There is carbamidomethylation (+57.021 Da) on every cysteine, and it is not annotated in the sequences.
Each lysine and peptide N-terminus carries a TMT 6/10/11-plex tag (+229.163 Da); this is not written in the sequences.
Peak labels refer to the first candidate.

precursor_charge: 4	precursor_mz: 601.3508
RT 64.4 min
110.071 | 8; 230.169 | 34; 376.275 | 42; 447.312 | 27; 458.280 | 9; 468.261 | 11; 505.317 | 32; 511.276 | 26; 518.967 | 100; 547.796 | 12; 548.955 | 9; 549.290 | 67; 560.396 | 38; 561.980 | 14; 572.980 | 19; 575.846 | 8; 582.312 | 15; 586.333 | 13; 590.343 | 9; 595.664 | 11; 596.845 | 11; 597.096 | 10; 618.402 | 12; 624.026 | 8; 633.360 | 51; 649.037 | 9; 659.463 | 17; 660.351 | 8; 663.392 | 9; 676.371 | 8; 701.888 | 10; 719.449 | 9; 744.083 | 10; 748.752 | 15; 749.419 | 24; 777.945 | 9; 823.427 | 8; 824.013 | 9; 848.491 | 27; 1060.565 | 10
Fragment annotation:
mz,ion
376.275,y1+ +K
505.317,y2+ +E
618.402,y3+ +L
719.449,y4+ +T
848.491,y5+ +E
1060.565,y7+ +PD
649.037,y12+++
458.280,b2+ +ID
777.945,b9++
518.967,b9+++
561.980,b10+++ +E
595.664,b11+++ +T
633.360,b12+++ +L
676.371,b13+++ +E
663.392,b7-NH3++
596.845,prec-H2O++++
597.096,prec-NH3++++
230.169,tag ion
Putative peptide: IDREEKIPDETLEK [99%]
PTMs: only the fixed ones
Error: +2.8 ppm
Intensity explained: 52%
Backbone bonds with an ion: 7 of 13
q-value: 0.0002
Protein match: Acyl-CoA dehydrogenase family member 9 (ACAD9, A0ABI7WV24)
Residues: 87-100
Observed mass: 2401.374 Da
Residues whose order the peaks leave open: I1-D2, R3-I7, P8-D9

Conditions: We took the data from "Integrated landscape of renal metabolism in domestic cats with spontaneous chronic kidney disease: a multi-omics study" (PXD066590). Sample species: Felis catus. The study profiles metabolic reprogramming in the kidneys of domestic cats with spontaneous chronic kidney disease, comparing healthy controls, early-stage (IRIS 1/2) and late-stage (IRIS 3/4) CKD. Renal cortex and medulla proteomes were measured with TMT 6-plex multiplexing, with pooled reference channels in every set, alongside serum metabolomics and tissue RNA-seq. Sample conditions: material: kidney cortex. Digested with trypsin. Instrument = Orbitrap Fusion Lumos.